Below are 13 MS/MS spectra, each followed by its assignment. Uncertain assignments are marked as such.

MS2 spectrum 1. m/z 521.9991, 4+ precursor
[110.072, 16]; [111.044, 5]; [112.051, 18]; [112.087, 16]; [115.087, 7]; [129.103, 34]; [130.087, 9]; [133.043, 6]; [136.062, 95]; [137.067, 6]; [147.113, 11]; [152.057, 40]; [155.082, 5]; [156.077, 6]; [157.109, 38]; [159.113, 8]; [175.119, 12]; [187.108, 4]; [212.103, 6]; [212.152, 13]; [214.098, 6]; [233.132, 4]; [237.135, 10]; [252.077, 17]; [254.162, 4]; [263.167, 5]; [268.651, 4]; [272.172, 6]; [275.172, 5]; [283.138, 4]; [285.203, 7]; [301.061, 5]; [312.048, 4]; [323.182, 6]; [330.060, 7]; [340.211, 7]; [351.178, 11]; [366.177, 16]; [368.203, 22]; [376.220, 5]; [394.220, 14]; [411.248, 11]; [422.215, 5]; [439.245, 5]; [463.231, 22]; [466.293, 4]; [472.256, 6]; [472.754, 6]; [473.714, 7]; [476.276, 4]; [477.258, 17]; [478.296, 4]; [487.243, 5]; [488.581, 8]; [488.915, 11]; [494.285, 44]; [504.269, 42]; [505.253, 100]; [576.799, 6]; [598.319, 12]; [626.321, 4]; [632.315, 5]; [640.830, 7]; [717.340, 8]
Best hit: RKT[+79.9663]NAGSSRPQDVC[+57.0215]ATGAK with an M+1 precursor
How sure: low, 40%
Next best: RKTNAGSS[+79.9663]RPQDVC[+57.0215]ATGAK with an M+1 precursor, very low, 15%; RKTNAGS[+79.9663]SRPQDVC[+57.0215]ATGAK with an M+1 precursor, very low, 15%
The peaks do not settle the modification site.
Peak labels for the leading candidate:
* 129.103 = y1-H2O
* 112.087 = imm. R-NH3
* 147.113 = y1
* 130.087 = y1-NH3
* 717.340 = y14²⁺
* 285.203 = b2
* 640.830 = b12-H3PO4²⁺
* 156.077 = b3³⁺
* 133.043 = imm. C(cam)
* 275.172 = y3
* 376.220 = y4

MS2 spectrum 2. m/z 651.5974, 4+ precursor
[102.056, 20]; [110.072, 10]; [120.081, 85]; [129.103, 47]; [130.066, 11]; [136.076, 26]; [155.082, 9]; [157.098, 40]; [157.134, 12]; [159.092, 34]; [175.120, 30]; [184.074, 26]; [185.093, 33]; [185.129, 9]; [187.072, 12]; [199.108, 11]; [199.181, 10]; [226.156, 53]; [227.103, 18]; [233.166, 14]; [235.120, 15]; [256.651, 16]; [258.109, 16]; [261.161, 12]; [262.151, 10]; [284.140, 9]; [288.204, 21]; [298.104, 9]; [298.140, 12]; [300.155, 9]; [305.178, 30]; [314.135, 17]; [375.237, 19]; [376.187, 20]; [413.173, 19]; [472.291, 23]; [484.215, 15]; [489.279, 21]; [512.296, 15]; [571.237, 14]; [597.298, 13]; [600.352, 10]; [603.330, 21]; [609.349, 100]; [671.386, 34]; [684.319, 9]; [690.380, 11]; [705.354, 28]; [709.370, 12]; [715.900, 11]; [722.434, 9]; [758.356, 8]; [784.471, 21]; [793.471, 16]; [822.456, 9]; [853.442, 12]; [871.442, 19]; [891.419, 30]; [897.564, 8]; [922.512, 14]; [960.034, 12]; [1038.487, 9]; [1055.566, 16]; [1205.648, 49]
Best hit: SPEADAIFLDLPKPWEALPHLSR with an M+1 precursor
How sure: very high, 99%
Mods: none
Taxon: Neurospora crassa
Peak labels:
* 609.349 = y5
* 120.081 = imm. F
* 226.156 = int(PK)
* 1205.648 = y10
* 157.098 = a2
* 159.092 = imm. W
* 185.093 = b2
* 175.120 = y1
* 305.178 = y5²⁺
* 603.330 = y10²⁺
* 376.187 = int(FLD)
* 102.056 = imm. E
* 375.237 = y3
* 227.103 = int(PE)
* 314.135 = b3
* 793.471 = y7
* 258.109 = int(ADA)
* 256.651 = y4²⁺
* 235.120 = int(PH)
* 512.296 = y4
* 233.166 = int(IF-CO)
* 922.512 = y8
* 571.237 = b6
* 187.072 = int(AD)
* 157.134 = int(AI-CO)
* 960.034 = y16²⁺
* 261.161 = int(IF)
* 709.370 = int(PKPWEA)
* 298.140 = int(PEA)
* 715.900 = y12²⁺
* 199.108 = int(PE-CO)
* 262.151 = y2
* 110.072 = imm. H
* 684.319 = b7
* 722.434 = y6
* 300.155 = int(DAI)
* 185.129 = int(AI)
* 284.140 = int(PW)

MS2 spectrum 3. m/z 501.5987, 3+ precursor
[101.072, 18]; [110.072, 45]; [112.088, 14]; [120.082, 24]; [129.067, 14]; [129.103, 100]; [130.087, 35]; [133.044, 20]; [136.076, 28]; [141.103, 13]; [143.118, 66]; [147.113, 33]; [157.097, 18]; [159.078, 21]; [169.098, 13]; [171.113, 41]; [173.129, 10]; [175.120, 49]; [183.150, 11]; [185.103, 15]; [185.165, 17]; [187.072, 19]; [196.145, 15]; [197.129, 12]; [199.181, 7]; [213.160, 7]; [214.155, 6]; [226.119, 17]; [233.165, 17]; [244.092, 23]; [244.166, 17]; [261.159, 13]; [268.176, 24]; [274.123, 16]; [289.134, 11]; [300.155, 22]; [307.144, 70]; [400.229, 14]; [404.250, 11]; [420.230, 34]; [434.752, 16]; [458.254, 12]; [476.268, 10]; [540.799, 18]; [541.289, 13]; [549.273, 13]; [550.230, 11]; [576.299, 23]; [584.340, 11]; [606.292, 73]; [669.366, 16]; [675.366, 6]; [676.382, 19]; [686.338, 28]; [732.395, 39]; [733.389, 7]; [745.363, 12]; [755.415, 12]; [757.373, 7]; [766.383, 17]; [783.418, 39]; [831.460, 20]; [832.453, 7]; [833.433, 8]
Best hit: KRPATDGGLGELC[+57.0215]K with an M+1 precursor
How sure: very high, 99%
Mods: carbamidomethylation on C13
Taxon: Neurospora crassa
Peak labels:
* 129.103 = y1-H2O
* 606.292 = y5
* 307.144 = y2
* 783.418 = b8
* 130.087 = y1-NH3
* 420.230 = y3
* 147.113 = y1
* 268.176 = b2-NH3
* 300.155 = int(LGE)
* 133.044 = imm. C(cam)
* 766.383 = b8-NH3
* 669.366 = b6
* 112.088 = imm. R-NH3
* 549.273 = y4
* 755.415 = a8
* 289.134 = y2-H2O
* 833.433 = y8

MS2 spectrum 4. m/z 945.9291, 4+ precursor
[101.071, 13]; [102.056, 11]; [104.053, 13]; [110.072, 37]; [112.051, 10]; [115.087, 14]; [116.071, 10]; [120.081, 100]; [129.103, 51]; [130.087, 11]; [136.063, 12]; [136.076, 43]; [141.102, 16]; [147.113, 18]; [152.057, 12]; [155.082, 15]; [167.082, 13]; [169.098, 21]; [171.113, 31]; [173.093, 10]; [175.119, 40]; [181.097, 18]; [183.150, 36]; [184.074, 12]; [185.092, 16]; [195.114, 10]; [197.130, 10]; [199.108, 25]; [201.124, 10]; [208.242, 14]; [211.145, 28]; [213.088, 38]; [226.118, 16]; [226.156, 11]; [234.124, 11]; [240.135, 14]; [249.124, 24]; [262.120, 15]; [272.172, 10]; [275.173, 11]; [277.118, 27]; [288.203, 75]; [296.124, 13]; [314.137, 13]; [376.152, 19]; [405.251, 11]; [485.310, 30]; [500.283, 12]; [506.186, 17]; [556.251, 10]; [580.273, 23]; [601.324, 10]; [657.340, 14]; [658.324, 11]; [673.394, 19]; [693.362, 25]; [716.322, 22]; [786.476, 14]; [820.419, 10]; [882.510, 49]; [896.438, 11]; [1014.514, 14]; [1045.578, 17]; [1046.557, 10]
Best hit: FENDPLPDYPT[+79.9663]PTDELDTPTQMHYPIATPDLR with an M+1 precursor
How sure: very low, 35%
Next best: FENDPLPDY[+79.9663]PTPTDELDTPTQMHYPIATPDLR with an M+1 precursor, very low, 30%; FENDPLPDYPTPTDELDT[+79.9663]PTQMHYPIATPDLR with an M+1 precursor, very low, 15%; FENDPLPDYPTPT[+79.9663]DELDTPTQMHYPIATPDLR with an M+1 precursor, very low, 5%
The peaks do not settle the modification site.
Taxon: Neurospora crassa
Peak labels for the leading candidate:
* 120.081 = imm. F
* 288.203 = y2
* 882.510 = y8
* 136.076 = imm. Y
* 175.119 = y1
* 110.072 = imm. H
* 277.118 = b2
* 249.124 = a2
* 716.322 = b6
* 376.152 = int(PDY)
* 506.186 = b4
* 1045.578 = y9
* 657.340 = y11²⁺
* 296.124 = int(PTD-H2O)
* 101.071 = imm. Q
* 104.053 = imm. M
* 314.137 = int(PTD)
* 500.283 = y4
* 102.056 = imm. E
* 820.419 = y14²⁺
* 601.324 = y5

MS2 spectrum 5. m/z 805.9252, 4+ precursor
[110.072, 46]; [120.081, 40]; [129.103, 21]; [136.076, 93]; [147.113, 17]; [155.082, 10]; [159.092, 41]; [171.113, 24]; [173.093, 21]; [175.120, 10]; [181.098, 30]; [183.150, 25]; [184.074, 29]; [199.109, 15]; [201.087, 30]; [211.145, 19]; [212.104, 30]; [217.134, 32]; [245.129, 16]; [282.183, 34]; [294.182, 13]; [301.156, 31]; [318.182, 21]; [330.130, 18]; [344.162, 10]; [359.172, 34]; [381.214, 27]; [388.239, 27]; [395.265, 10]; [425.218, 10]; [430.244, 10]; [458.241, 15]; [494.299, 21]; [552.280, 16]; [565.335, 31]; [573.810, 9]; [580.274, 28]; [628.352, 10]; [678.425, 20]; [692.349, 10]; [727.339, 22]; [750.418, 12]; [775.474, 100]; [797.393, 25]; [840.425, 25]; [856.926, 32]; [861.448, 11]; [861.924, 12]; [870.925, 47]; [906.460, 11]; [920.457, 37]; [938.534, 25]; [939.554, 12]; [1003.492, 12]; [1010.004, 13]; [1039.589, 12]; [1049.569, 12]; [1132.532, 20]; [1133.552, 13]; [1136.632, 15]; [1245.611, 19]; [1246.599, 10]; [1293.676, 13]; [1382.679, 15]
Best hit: AEELHFLYELHPNFVPFPTYPLALSFK with an M+1 precursor
How sure: very high, 99%
Mods: none
Taxon: Neurospora crassa
Peak labels:
* 775.474 = y7
* 136.076 = imm. Y
* 870.925 = b14²⁺
* 110.072 = imm. H
* 120.081 = imm. F
* 920.457 = b15²⁺
* 359.172 = int(PNF)
* 282.183 = int(PLA)
* 217.134 = int(PF-CO)
* 565.335 = y5
* 201.087 = b2
* 212.104 = int(PN)
* 181.098 = int(PT-H2O)
* 580.274 = b5
* 388.239 = y7²⁺
* 381.214 = y3
* 797.393 = b13²⁺
* 183.150 = int(PL-CO)
* 938.534 = y8
* 840.425 = b7
* 171.113 = int(PT-CO)
* 727.339 = b6
* 129.103 = y1-H2O
* 173.093 = a2
* 494.299 = y4
* 678.425 = y6
* 1132.532 = b9
* 211.145 = int(PL)
* 1245.611 = b10
* 330.130 = b3
* 147.113 = y1
* 552.280 = a5
* 245.129 = int(PF)
* 458.241 = int(PNFV)
* 1136.632 = y10
* 1382.679 = b11
* 199.109 = int(PT)
* 294.182 = y2
* 1039.589 = y9
* 861.924 = b14-H2O²⁺
* 1003.492 = b8
* 395.265 = int(PLAL)

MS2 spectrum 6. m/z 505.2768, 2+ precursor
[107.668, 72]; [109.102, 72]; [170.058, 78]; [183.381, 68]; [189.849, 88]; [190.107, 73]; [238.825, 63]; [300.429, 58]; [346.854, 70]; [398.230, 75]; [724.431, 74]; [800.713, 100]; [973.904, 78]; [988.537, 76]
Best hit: FHRNHLGK with an M+1 precursor
How sure: low, 55%
Peak labels:
* 724.431 = y6

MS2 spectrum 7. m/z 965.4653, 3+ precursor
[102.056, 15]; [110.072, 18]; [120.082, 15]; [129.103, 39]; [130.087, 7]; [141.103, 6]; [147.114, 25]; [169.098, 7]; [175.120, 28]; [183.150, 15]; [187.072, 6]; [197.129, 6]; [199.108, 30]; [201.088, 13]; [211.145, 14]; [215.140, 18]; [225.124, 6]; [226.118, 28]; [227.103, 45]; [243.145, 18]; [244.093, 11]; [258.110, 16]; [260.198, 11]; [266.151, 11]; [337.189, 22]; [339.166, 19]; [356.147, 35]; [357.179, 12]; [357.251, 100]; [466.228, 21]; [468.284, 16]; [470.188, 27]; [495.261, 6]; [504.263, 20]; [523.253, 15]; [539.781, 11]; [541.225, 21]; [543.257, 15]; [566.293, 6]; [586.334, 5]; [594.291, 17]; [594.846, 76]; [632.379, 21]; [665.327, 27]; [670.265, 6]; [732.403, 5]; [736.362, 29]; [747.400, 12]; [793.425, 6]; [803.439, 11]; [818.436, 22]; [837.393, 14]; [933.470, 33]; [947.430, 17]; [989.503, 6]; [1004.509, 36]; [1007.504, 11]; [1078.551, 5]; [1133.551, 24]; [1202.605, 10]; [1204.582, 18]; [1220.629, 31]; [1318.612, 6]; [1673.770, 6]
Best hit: ELNKPPAAEGAAAPEENAEADADFQPLK with an M+1 precursor
How sure: very high, 99%
Mods: none
Taxon: Neurospora crassa
Peak labels:
* 357.251 = y3
* 227.103 = int(PE)
* 129.103 = y1-H2O
* 1004.509 = y9
* 356.147 = int(PEE)
* 933.470 = y8
* 1220.629 = b13
* 199.108 = int(PE-CO)
* 226.118 = int(QP)
* 470.188 = int(PEEN)
* 147.114 = y1
* 1133.551 = y10
* 337.189 = int(PPAA)
* 818.436 = y7
* 466.228 = int(PPAAE)
* 632.379 = y5
* 541.225 = int(PEENA)
* 504.263 = b10²⁺
* 339.166 = b3-H2O
* 215.140 = a2
* 243.145 = int(NK)
* 1204.582 = y11
* 594.291 = y11-NH3²⁺
* 258.110 = int(AEG)
* 468.284 = y4-NH3
* 102.056 = a1
* 523.253 = int(PPAAEG)
* 120.082 = imm. F
* 183.150 = int(PL-CO)
* 211.145 = int(PL)
* 837.393 = y15²⁺
* 201.088 = int(AE)
* 357.179 = b3
* 747.400 = y6
* 260.198 = y2
* 539.781 = b11²⁺
* 244.093 = int(EN)
* 803.439 = b8-H2O
* 266.151 = int(PPA)
* 169.098 = int(PA)
* 130.087 = y1-NH3
* 225.124 = b2-H2O
* 141.103 = int(PA-CO)
* 187.072 = int(EG)
* 566.293 = b12-H2O²⁺
* 670.265 = int(PEENAE)
* 989.503 = b10-H2O
* 495.261 = b10-H2O²⁺
* 1673.770 = y15
* 1078.551 = b11
* 732.403 = b7-H2O

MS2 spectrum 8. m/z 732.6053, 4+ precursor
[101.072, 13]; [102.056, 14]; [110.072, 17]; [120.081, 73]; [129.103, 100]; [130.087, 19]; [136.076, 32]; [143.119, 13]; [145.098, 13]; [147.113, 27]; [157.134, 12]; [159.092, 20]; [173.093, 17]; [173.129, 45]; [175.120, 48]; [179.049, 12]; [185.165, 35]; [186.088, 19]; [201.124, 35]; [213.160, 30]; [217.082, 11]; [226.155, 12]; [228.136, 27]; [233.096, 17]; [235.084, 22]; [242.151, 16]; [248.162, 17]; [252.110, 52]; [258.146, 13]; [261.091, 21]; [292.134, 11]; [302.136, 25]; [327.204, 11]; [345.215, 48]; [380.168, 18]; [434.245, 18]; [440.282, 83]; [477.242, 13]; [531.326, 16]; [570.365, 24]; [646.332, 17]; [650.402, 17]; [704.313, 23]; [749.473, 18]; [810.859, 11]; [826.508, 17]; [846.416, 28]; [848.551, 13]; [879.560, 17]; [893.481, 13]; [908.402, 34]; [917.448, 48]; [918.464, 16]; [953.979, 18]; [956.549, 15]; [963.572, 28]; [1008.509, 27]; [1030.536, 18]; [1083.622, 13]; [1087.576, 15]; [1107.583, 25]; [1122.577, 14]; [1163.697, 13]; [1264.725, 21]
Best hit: KSETEEFGLGQEEDLFMKEEPKPTK with an M+1 precursor
How sure: moderate, 80%
Next best: KSETEEFGLGQ[+0.9840]EEDLFMKEEPKPTK, very low, 10%
Deamidation and a 13C precursor both add about 1 Da.
Taxon: Neurospora crassa
Peak labels for the leading candidate:
* 129.103 = y1-H2O
* 120.081 = imm. F
* 345.215 = y3
* 908.402 = b8
* 147.113 = y1
* 228.136 = int(GLG)
* 570.365 = y5
* 704.313 = b6
* 130.087 = y1-NH3
* 173.093 = b3²⁺
* 248.162 = y2
* 1087.576 = y9
* 956.549 = y8
* 102.056 = imm. E
* 101.072 = imm. Q
* 327.204 = y3-H2O

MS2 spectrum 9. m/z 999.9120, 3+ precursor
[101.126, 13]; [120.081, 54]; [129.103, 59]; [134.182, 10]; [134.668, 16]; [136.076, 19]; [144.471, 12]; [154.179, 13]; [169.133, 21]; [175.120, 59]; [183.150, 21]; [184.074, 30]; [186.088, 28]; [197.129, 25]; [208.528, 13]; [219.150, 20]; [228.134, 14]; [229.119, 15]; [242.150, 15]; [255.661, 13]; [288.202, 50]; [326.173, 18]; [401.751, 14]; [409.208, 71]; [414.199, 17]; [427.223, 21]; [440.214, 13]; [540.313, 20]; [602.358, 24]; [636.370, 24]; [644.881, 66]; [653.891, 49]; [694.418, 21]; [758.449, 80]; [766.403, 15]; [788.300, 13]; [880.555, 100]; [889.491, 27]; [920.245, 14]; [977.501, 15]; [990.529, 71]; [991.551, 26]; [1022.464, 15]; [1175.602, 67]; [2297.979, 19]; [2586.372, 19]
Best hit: AAVANLLKVPVETVVFVANATMGVNTVLR with an M+1 precursor
How sure: high, 90%
Mods: none
Taxon: Neurospora crassa
Peak labels:
* 880.555 = b9
* 758.449 = y7
* 990.529 = y9
* 1175.602 = y11
* 644.881 = b13-H2O²⁺
* 175.120 = y1
* 120.081 = imm. F
* 288.202 = y2
* 653.891 = b13²⁺
* 186.088 = int(AN)
* 889.491 = y8
* 197.129 = int(VP)
* 602.358 = y5
* 636.370 = b7-NH3
* 427.223 = b5
* 169.133 = int(VP-CO)
* 694.418 = b14-H2O²⁺
* 540.313 = b6
* 242.150 = b3
* 229.119 = int(VE)
* 228.134 = int(NL)

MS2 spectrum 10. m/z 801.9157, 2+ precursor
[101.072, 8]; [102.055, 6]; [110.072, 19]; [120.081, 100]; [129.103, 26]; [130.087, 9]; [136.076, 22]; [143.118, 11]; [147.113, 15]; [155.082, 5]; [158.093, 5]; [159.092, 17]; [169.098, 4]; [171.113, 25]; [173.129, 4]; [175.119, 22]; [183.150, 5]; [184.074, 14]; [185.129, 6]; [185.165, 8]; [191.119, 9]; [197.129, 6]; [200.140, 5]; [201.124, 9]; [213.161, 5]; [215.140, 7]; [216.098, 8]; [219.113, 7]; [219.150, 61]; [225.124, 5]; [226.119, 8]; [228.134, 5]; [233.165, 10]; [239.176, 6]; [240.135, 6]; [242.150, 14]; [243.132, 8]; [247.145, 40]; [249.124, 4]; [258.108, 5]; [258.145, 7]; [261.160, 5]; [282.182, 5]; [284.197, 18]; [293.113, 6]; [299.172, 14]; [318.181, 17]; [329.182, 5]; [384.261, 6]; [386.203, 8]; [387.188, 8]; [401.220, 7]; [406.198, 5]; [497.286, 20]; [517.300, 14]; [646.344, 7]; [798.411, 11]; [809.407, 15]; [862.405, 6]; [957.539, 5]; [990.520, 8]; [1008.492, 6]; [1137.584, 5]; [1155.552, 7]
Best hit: FVAFTNIYELQEK with an M+1 precursor
How sure: very high, 99%
Mods: none
Taxon: Neurospora crassa
Peak labels:
* 120.081 = imm. F
* 219.150 = a2
* 247.145 = b2
* 129.103 = y1-H2O
* 171.113 = int(VA)
* 136.076 = imm. Y
* 318.181 = b3
* 809.407 = y6
* 147.113 = y1
* 517.300 = y4
* 242.150 = int(LQ)
* 143.118 = int(VA-CO)
* 191.119 = int(AF-CO)
* 130.087 = y1-NH3
* 387.188 = y3-NH3
* 216.098 = int(TN)
* 386.203 = y3-H2O
* 101.072 = imm. Q
* 219.113 = int(AF)
* 646.344 = y5
* 258.145 = y2-H2O
* 102.055 = imm. E
* 293.113 = int(YE)
* 228.134 = int(NI)
* 1137.584 = y9
* 329.182 = int(TNI)
* 258.108 = int(QE)
* 200.140 = int(NI-CO)
* 406.198 = int(IYE)
* 249.124 = int(FT)

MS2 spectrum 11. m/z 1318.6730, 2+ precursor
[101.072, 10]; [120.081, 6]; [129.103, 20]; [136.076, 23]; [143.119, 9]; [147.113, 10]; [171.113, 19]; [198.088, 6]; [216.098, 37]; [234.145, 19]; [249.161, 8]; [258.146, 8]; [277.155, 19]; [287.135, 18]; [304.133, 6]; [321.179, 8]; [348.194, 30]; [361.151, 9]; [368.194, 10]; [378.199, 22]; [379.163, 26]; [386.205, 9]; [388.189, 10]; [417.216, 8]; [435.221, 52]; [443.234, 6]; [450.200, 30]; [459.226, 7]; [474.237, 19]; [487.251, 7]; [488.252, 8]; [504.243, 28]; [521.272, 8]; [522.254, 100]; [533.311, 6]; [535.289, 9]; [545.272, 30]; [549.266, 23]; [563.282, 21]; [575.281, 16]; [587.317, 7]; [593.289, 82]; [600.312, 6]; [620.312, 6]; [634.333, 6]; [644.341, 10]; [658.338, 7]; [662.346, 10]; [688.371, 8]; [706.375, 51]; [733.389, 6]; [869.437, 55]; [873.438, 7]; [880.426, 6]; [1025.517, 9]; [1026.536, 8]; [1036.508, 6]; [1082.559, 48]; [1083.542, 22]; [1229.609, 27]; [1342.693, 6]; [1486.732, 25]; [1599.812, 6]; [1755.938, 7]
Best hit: VASQYLAM[+15.9949]GVLGSLFGGVYLASGGSSK with an M+1 precursor
How sure: very high, 99%
Mods: oxidation on M8
Taxon: Neurospora crassa
Peak labels:
* 522.254 = y6
* 593.289 = y7
* 869.437 = y9
* 435.221 = y5
* 706.375 = y8
* 1082.559 = y12
* 216.098 = int(SQ)
* 348.194 = int(YLA)
* 450.200 = int(ASQY)
* 504.243 = y6-H2O
* 1229.609 = y13
* 379.163 = int(SQY)
* 1486.732 = y16
* 549.266 = b5
* 136.076 = imm. Y
* 378.199 = y4
* 129.103 = y1-H2O
* 171.113 = b2
* 277.155 = int(YL)
* 234.145 = y2
* 287.135 = int(ASQ)
* 575.281 = y7-H2O
* 368.194 = b4-H2O
* 662.346 = b6
* 101.072 = imm. Q
* 147.113 = y1
* 644.341 = b6-H2O
* 361.151 = int(SQY-H2O)
* 386.205 = b4
* 1025.517 = y11
* 143.119 = a2
* 521.272 = a5
* 417.216 = y5-H2O
* 258.146 = b3
* 321.179 = y3
* 249.161 = int(YL-CO)
* 688.371 = y8-H2O
* 1755.938 = y19
* 198.088 = int(SQ-H2O)
* 1599.812 = y17
* 120.081 = imm. F
* 1036.508 = b10
* 304.133 = int(M[+15.9949]GV)
* 733.389 = b7
* 880.426 = b8
* 1342.693 = y14

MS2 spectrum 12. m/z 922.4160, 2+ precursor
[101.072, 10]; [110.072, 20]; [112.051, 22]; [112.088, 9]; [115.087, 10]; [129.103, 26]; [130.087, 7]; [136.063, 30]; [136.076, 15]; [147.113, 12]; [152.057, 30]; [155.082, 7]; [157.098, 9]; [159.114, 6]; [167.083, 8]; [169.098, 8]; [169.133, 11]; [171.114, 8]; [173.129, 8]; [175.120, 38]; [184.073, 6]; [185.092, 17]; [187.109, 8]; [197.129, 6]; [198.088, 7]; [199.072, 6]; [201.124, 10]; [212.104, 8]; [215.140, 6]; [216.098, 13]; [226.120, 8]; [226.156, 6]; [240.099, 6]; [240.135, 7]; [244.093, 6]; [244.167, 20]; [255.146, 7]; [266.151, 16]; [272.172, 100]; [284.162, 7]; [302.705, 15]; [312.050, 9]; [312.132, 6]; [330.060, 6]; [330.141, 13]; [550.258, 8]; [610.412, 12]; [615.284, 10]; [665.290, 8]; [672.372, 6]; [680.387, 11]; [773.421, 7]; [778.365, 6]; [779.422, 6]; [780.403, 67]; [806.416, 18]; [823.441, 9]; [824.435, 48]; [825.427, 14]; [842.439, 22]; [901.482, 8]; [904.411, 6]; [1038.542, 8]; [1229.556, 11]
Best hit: LSLTTPGS[+79.9663]GGQVDNSSSR with an M+1 precursor
How sure: very low, 35%
Next best: LSLTT[+79.9663]PGSGGQVDNSSSR with an M+1 precursor, very low, 15%; LSLT[+79.9663]TPGSGGQVDNSSSR with an M+1 precursor, very low, 5%
The peaks do not settle the modification site.
Peak labels for the leading candidate:
* 175.120 = y1
* 1229.556 = y13-H3PO4
* 101.072 = imm. Q
* 201.124 = b2
* 615.284 = y13-H3PO4²⁺
* 112.088 = imm. R-NH3
* 550.258 = y5
* 173.129 = a2
* 665.290 = y6

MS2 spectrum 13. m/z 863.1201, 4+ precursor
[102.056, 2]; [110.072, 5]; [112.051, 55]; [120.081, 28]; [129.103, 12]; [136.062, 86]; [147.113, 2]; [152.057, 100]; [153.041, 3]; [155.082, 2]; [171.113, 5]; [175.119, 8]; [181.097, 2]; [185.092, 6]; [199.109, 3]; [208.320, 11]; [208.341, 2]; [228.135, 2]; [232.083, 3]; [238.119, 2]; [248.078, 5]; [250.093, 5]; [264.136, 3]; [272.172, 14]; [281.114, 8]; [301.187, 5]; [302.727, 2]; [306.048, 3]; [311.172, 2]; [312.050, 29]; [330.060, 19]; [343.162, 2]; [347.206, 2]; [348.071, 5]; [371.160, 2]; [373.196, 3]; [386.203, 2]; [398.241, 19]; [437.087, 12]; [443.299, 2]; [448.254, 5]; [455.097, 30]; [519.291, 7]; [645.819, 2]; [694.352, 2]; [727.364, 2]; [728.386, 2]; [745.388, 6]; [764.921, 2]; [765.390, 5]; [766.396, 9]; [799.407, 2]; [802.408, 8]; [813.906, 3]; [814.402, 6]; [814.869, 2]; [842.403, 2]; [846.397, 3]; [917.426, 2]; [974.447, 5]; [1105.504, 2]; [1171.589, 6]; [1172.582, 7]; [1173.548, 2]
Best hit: KKPTFSNAGSGSGNGNGDDTTS[+79.9663]DPTGDGPEATATR with an M+2 precursor
How sure: very low, 30%
Next best: KKPTFSNAGSGSGNGNGDDTT[+79.9663]SDPTGDGPEATATR with an M+2 precursor, very low, 10%; KKPTFSNAGSGSGNGNGDDT[+79.9663]TSDPTGDGPEATATR with an M+2 precursor, very low, 10%; KKPTFS[+79.9663]NAGSGSGNGNGDDTTSDPTGDGPEATATR with an M+2 precursor, very low, 5%
The peaks do not settle the modification site.
Peak labels for the leading candidate:
* 120.081 = imm. F
* 129.103 = b2²⁺
* 175.119 = y1
* 802.408 = y8
* 519.291 = y5
* 745.388 = y7
* 448.254 = y4
* 974.447 = y10
* 373.196 = y7²⁺
* 917.426 = y9
* 347.206 = y3
* 727.364 = y7-H2O
* 102.056 = imm. E
* 311.172 = b9³⁺

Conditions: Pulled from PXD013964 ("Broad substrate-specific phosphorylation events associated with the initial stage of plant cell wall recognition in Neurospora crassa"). Organism: Neurospora crassa. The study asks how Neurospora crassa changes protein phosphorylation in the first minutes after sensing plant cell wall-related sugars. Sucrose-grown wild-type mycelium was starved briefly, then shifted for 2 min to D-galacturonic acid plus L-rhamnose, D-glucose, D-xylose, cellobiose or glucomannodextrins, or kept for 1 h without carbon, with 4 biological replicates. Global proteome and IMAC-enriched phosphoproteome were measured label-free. The peptides come from proteins digested with trypsin. Run on Q Exactive.